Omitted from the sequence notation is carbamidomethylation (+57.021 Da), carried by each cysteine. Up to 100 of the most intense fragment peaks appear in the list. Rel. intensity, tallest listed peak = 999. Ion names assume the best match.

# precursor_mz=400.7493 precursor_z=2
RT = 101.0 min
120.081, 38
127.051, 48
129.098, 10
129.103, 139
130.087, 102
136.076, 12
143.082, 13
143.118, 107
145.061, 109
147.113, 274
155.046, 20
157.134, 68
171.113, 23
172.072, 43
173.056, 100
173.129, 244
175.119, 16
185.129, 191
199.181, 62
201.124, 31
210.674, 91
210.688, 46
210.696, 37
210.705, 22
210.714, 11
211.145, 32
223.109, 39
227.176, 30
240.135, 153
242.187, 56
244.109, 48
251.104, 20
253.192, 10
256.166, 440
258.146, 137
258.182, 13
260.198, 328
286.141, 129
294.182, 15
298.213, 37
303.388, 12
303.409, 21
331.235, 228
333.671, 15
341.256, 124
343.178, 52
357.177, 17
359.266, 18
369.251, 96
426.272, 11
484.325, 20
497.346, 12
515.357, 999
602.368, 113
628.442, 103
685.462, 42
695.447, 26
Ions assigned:
y5: 515.357
internal-LAA: 256.166
y2: 260.198
y1: 147.113
y3: 331.235
internal-LA: 185.129
y1-H2O: 129.103
a3: 258.146
b3: 286.141
a2: 145.061
internal-GI-CO: 143.118
y6: 628.442
y1-NH3: 130.087
b2: 173.056
internal-ILAA: 369.251
internal-LA-CO: 157.134
internal-IL-CO: 199.181
y2-H2O: 242.187
y7: 685.462
internal-ILA: 298.213
internal-IL: 227.176
internal-GI: 171.113
b2-H2O: 155.046
y5²⁺: 258.182
internal-AA: 143.082
Likeliest peptide: DGILAALK (98%)
PTMs: none
Precursor error: +4.6 ppm
Matched intensity: 73%
Protein match: alanine transaminase (Alat, Q9VYD9)
Order not fixed by the main ion series: L4-A5

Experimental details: The sample material stems from Drosophila melanogaster. Proteins were cut into peptides with trypsin. Dissociation method: HCD.